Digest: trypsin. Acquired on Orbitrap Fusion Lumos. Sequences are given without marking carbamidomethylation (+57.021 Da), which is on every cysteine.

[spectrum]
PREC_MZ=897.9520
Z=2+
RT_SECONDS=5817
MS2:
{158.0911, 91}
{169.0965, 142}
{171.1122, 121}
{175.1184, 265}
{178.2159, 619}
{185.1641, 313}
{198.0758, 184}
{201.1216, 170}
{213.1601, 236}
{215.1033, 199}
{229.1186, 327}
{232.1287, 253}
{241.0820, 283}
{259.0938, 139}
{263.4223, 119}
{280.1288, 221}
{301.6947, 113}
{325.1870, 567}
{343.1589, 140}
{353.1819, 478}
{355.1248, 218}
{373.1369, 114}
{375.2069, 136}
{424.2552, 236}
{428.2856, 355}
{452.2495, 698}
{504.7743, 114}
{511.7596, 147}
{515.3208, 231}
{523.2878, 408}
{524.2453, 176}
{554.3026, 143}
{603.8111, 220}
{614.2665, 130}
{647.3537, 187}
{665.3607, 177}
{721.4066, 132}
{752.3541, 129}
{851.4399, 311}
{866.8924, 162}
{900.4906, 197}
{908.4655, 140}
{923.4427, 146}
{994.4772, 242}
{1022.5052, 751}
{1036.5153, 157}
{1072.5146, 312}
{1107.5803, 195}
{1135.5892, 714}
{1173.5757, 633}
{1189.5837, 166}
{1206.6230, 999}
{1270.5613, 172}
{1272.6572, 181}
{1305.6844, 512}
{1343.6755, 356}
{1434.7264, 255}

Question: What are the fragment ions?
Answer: y2 +NV (232.13); b2 +VI (213.16); b6 (665.36); b7 +W (851.44); b8 +G (908.47); b9 +N (1022.51); b9(2+) (511.76); b10 +I (1135.59); b11 +A (1206.62); b11(2+) (603.81); b12 +V (1305.68); b13 +E (1434.73); y2-NH3 (215.10); y3-H2O (343.16); b6-H2O (647.35); b11-NH3 (1189.58); a2 (185.16); int(EEN-H2O) (355.12); int(EEN) (373.14)

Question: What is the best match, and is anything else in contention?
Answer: VIEVSHWGNIAVEENV (prob. 0.99)

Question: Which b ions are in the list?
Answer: b2, b6, b7, b8, b9, b10, b11, b12 and b13.

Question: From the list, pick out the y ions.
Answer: y2.

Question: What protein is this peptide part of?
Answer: Dolichyl-diphosphooligosaccharide--protein glycosyltransferase subunit 1 (RPN1, P04843), residues 233 to 248.

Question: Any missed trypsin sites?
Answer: No.